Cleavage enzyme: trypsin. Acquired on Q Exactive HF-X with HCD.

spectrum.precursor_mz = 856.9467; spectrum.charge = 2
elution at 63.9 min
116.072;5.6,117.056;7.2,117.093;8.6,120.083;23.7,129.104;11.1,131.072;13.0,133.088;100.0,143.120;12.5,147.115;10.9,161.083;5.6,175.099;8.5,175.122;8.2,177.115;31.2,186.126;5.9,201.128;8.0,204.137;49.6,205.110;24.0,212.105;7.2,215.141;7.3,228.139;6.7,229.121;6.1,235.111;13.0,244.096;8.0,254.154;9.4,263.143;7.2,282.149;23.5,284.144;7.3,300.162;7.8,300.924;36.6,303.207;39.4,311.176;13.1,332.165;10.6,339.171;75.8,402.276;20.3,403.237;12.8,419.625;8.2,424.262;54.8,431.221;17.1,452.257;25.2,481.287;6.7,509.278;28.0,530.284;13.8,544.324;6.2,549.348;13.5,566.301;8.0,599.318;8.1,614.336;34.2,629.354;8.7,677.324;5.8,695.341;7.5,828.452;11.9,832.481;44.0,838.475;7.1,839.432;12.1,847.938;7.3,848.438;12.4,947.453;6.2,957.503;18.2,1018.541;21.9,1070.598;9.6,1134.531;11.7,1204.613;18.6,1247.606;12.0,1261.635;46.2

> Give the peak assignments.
{"b4": 339.171, "a5": 424.262, "y2": 204.137, "y12": 1261.635, "y7": 832.481, "y3": 303.207, "b6": 509.278, "b5": 452.257, "immonium F": 120.083, "b3": 282.149, "y9": 1018.541, "y4": 402.276, "y11": 1204.613, "int. PWFV": 530.284, "y5": 549.348, "a4": 311.176, "int. FVVG": 403.237, "precursor-NH3^2+": 848.438, "y1-H2O": 129.104, "y1": 147.115, "a3": 254.154, "int. PWFVV": 629.354, "b7": 566.301, "int. GGE": 244.096, "b8": 695.341, "precursor-H2O^2+": 847.938, "int. PW": 284.144, "int. GLG": 228.139, "y2-H2O": 186.126}

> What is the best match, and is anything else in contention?
[-17.0265]-QGLGIGGEGEPWFVVGK
Probability: 99%
Lower-ranked matches: none

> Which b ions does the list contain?
b3, b4, b5, b6, b7 and b8.

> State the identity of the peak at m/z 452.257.
The signal at m/z 452.257 corresponds to b5, namely the first 5 residues (QGLGI), charge 1+.

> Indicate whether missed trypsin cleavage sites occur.
No, none.